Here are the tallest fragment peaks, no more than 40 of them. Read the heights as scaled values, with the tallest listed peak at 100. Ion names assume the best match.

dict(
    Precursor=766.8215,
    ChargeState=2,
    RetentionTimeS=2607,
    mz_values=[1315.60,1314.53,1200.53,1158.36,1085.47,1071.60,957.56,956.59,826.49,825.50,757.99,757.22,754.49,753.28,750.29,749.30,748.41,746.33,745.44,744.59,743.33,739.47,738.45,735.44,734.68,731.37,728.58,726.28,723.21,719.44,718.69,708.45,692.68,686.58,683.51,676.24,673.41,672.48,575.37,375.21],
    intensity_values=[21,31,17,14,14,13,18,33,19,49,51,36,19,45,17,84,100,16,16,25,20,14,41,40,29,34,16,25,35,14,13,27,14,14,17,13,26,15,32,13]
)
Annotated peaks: y(3) (375.21); y(5) (575.37); y(6) (738.45); y(7) (825.50); y(8) (956.59); y(9) (1085.47); y(10) (1200.53); y(11) (1314.53); y(12)^2+ (731.37); b(6) (708.45); b(10) (1158.36); precursor-H2O^2+ (757.99); y(6) M+1 (739.47); y(7) M+1 (826.49); y(8) M+1 (957.56); y(11) M+1 (1315.60)
First choice: AM(+15.99)NDEMSYAESLR
Probability: 0.99
Not ruled out: nothing close
PTMs: oxidation on M2
Formula: C61H97N17O25S2
Calculated mass: 1531.6283 Da
Error: +0.1 ppm
Intensity explained: 39%
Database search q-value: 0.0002
Protein: phosphoserine phosphatase (serB, D4GY31)
Position in protein: 38-50
Organism: Haloferax volcanii
Precursor neutral mass: 1531.628 Da

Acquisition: Source species: Haloferax volcanii. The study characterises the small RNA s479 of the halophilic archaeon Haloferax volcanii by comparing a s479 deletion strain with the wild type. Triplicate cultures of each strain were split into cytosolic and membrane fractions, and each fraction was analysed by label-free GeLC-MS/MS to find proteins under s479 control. Experimental condition: strain: H66; genotype: wild type; material: cells; extract: cytosolic fraction; medium: Hv-Ca medium with uracil; time: exponential phase (OD650 0.6-0.74). The digest was prepared with trypsin. The instrument was LTQ Orbitrap Velos, and the fragmentation method was CID. Expect fragment mass errors of up to 0.5 m/z.